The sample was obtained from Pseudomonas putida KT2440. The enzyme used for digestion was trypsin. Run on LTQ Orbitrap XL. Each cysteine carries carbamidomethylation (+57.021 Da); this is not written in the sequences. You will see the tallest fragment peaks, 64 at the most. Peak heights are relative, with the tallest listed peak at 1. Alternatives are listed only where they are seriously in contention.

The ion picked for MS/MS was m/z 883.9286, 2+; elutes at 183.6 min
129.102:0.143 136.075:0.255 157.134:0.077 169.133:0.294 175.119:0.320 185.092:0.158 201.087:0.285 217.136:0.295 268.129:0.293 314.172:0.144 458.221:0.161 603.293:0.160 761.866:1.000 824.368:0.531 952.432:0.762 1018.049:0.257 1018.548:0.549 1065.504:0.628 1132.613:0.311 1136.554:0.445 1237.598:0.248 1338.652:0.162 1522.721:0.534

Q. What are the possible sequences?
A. LMPSTTALQCFEAAAR - firm, 99%

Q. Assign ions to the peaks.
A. y14++ 761.866; y8 952.432; y9 1065.504; y14 1522.721; y7 824.368; y10 1136.554; y1 175.119; a2 217.136; int. EA 201.087; y11 1237.598; y12 1338.652; int. PSTTA 458.221; int. PS 185.092